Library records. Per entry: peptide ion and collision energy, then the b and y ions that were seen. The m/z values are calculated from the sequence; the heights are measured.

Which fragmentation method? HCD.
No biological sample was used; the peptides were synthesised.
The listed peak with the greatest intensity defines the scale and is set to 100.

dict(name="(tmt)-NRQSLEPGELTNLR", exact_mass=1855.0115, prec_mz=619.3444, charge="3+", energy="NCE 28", moz=[175.119, 250.661, 288.203, 314.690, 344.213, 358.206, 402.246, 414.748, 450.251, 479.269, 500.314, 503.294, 527.796, 556.307, 616.378, 620.828, 677.370, 727.894, 745.420, 784.915, 802.442, 841.457, 899.495, 957.531], int=[13, 5, 2, 3, 3, 4, 2, 7, 28, 100, 2, 5, 5, 3, 6, 14, 6, 3, 1, 9, 3, 5, 20, 4], ann=["y1", "b2++", "y2", "b3++", "b1", "b4++", "y3", "b5++", "y8++", "b6++", "b2", "y4", "b7++", "b8++", "y5", "b9++", "b10++", "b11++", "y6", "b12++", "y7", "b13++", "y8", "b6"])

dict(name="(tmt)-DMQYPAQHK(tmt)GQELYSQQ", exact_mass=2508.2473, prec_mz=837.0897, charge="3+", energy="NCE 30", moz=[147.076, 275.135, 345.197, 362.167, 476.238, 525.230, 600.787, 604.296, 723.881, 767.357, 779.416, 807.927, 871.956, 935.449, 936.477, 993.019, 1063.508, 1074.551, 1118.067, 1182.096, 1200.567, 1309.695, 1446.754], int=[60, 15, 36, 15, 18, 9, 18, 67, 9, 100, 69, 20, 40, 25, 65, 51, 24, 35, 11, 7, 5, 7, 4], ann=["y1", "y2", "b1", "y3", "b2", "y4", "b8++", "b3", "y10++", "y6", "b9++", "b10++", "y13++", "b6", "b12++", "b13++", "b7", "b14++", "b15++", "b16++", "b8", "y9", "y10"])

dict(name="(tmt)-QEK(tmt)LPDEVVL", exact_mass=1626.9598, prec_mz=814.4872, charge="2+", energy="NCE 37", moz=[231.170, 330.239, 358.229, 459.281, 487.271, 527.837, 585.350, 635.876, 649.871, 699.406, 748.940, 844.529, 957.613, 1169.693, 1270.746, 1298.736], int=[3, 2, 5, 1, 5, 2, 74, 16, 100, 48, 18, 5, 5, 2, 2, 3], ann=["y2", "y3", "b1", "y4", "b2", "b5++", "b6++", "y9++", "b7++", "b8++", "b9++", "b3", "b4", "b6", "y9", "b7"])

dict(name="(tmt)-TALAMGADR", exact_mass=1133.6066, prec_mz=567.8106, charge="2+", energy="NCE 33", moz=[175.119, 290.146, 331.218, 402.255, 418.204, 515.339, 549.245, 586.376, 620.282, 717.417, 733.366, 774.438, 804.403, 845.475, 960.502], int=[100, 2, 22, 23, 8, 26, 7, 56, 14, 24, 18, 26, 33, 14, 66], ann=["y1", "y2", "b1", "b2", "y4", "b3", "y5", "b4", "y6", "b5", "y7", "b6", "y8", "b7", "b8"])

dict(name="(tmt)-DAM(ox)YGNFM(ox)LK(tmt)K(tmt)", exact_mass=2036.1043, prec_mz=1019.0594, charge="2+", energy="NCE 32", moz=[345.197, 376.276, 416.234, 563.270, 570.864, 627.886, 656.397, 726.333, 733.534, 737.928, 811.446, 831.425, 846.618, 846.965, 897.397, 993.653, 1044.466, 1140.722, 1191.501, 1254.764, 1304.585, 1311.786, 1474.849, 1621.885, 1661.843, 1692.922], int=[100, 84, 50, 36, 5, 7, 15, 28, 59, 19, 11, 30, 36, 82, 24, 18, 22, 18, 9, 12, 8, 32, 23, 5, 11, 14], ann=["b1", "y1", "b2", "b3", "y5++", "y6++", "y7++", "b4", "y2", "y8++", "y9++", "b10++", "y3", "y10++", "b6", "y4", "b7", "y5", "b8", "y6", "b9", "y7", "y8", "y9", "b10", "y10"])

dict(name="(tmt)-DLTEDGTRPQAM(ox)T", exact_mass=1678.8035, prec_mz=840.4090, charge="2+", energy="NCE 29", moz=[267.101, 338.138, 345.197, 458.281, 559.288, 563.249, 607.814, 671.844, 688.371, 707.362, 719.350, 780.880, 803.398, 820.398, 860.420, 877.420, 961.468, 992.447, 1117.569, 1121.489, 1222.537, 1335.621], int=[5, 3, 55, 23, 30, 21, 2, 10, 16, 15, 2, 23, 100, 1, 4, 51, 5, 6, 7, 3, 4, 5], ann=["y2", "y3", "b1", "b2", "b8++", "y5", "b9++", "b10++", "b4", "b11++", "y6", "b12++", "b5", "y7", "b6", "y8", "b7", "y9", "b8", "y10", "y11", "y12"])

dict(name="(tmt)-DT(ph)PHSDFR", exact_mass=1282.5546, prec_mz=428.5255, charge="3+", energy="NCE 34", moz=[175.119, 322.187, 331.156, 345.197, 379.683, 380.665, 437.214, 481.695, 524.246, 526.211, 661.305, 758.358], int=[11, 100, 25, 18, 18, 2, 4, 3, 44, 4, 17, 1], ann=["y1", "y2", "y5++", "b1", "y6++", "b4++", "y3", "b6++", "y4", "b2", "y5", "y6"])